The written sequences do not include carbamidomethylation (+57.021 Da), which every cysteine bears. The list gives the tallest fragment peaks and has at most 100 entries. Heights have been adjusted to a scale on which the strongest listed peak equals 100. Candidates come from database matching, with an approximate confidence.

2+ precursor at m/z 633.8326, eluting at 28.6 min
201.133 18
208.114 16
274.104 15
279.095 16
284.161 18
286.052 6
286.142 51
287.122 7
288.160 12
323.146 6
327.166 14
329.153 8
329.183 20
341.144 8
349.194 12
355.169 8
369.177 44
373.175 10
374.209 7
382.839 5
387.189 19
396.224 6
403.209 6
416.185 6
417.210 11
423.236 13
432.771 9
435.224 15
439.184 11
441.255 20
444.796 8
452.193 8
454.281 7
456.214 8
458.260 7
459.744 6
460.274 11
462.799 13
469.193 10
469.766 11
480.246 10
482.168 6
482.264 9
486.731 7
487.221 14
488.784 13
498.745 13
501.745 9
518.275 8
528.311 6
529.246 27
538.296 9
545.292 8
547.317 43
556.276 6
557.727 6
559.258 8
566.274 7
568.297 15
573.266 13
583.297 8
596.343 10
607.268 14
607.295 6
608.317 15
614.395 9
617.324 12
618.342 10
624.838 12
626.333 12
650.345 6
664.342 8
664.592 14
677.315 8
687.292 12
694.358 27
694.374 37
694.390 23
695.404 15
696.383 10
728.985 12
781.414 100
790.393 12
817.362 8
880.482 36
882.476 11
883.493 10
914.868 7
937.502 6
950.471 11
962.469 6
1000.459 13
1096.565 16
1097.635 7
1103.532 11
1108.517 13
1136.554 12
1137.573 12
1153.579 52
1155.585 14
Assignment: IGDTVSFSIEAK (confidence 0.99)
PTMs: none | Calculated monoisotopic mass: 1265.6503 Da | Explained intensity: 37% | Backbone bonds with an ion: 8 of 11
Interpreted peaks: 460.274 y4, 547.317 y5, 694.374 y6, 781.414 y7, 880.482 y8, 1096.565 y10, 1153.579 y11, 286.142 b3, 387.189 b4, 329.183 y3-H2O, 482.264 y9-H2O²⁺, 1136.554 y11-NH3, 568.297 y11-H2O²⁺, 369.177 b4-H2O, 624.838 prec-H2O²⁺, 274.104 internal-GDT, 373.175 internal-GDTV, 435.224 internal-TVSF

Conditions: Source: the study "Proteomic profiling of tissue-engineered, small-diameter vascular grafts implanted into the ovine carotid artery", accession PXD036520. Sampled organism(s): Ovis aries. Proteolytic enzyme: trypsin. Analysis was carried out on timsTOF Pro.